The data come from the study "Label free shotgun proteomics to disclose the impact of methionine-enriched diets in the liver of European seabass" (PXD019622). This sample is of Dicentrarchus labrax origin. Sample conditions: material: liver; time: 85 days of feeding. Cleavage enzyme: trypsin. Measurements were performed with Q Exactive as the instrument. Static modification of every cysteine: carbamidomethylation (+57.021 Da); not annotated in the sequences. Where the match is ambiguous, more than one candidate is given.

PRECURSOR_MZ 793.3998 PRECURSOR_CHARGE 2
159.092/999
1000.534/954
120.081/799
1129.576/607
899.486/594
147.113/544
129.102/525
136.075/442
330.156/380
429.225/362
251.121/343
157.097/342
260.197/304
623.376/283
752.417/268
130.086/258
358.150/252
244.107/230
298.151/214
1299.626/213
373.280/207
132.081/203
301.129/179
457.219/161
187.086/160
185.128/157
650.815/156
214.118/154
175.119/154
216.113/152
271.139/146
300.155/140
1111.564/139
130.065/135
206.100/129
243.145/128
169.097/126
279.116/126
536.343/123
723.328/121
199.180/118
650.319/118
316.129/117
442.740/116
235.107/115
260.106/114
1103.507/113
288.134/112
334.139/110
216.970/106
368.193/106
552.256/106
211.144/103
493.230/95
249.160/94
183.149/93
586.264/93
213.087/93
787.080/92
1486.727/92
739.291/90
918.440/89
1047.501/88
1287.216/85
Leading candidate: VGGGWETFESYLLK
Conf.: 99%
Modified residues: none; Formula: C75H108N16O22; Cleavages seen: 13 of 13; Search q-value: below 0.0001; Protein's organism: Dicentrarchus labrax; Measured neutral mass: 1584.785 Da; Order not shown by the fragments: none
Fragment matches: 120.081 = Imm-F; 129.102 = a2; 130.086 = y1-NH3; 136.075 = Imm-Y; 147.113 = y1; 157.097 = b2; 159.092 = Imm-W; 214.118 = b3; 216.113 = int(GW-CO); 243.145 = a4; 244.107 = int(GW); 260.197 = y2; 271.139 = b4; 288.134 = int(WE-CO); 301.129 = int(GGW); 316.129 = int(WE); 358.150 = int(GGGW); 373.280 = y3; 429.225 = a5; 457.219 = b5; 493.230 = int(ESYL); 536.343 = y4; 586.264 = b6; 623.376 = y5; 752.417 = y6; 899.486 = y7; 1000.534 = y8; 1111.564 = y9-H2O; 1129.576 = y9; 1486.727 = y13